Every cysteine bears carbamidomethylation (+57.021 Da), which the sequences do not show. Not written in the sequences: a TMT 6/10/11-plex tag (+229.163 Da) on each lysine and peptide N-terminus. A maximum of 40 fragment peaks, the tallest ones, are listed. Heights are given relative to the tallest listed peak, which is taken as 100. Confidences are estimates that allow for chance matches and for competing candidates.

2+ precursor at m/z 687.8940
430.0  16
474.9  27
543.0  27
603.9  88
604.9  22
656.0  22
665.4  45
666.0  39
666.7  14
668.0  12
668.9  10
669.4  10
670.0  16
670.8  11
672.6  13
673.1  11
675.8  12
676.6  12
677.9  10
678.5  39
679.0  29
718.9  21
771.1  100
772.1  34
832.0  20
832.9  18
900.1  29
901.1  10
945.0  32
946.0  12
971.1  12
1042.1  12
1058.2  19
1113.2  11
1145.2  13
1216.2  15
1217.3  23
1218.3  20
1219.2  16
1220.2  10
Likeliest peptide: SILIDEAAASR - almost certain, 99%
Calculated mass: 1373.7717 Da
Precursor error: +1.2 ppm
Matched intensity: 61%
Cleavages seen: 9 of 10
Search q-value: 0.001
Species: Homo sapiens
Measured neutral mass: 1373.773 Da
Residues the ladder does not order: S10-R11
Marked peaks: 430.0 b2+ | 474.9 y5+ | 543.0 b3+ | 603.9 y6+ | 604.9 y6+ 13C | 656.0 b4+ | 678.5 parent-H2O++ | 718.9 y7+ | 771.1 b5+ | 772.1 b5+ 13C | 832.0 y8+ | 900.1 b6+ | 901.1 b6+ 13C | 945.0 y9+ | 946.0 y9+ 13C | 971.1 b7+ | 1042.1 b8+ | 1058.2 y10+ | 1113.2 b9+

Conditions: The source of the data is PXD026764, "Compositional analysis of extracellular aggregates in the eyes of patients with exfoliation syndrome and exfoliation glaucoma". organism=Homo sapiens. Capsules decellularized, lysed in SDS, S-trap trypsin digestion, TMT 11-plex labeling, pH 9 reversed-phase step elution by ACN percentage, then low-pH C18 nanoLC on Orbitrap Fusion with MS3 reporter detection. Cleavage enzyme: trypsin. Instrument: Orbitrap Fusion (fragmentation by CID). Expect fragment mass errors of up to 0.5 m/z.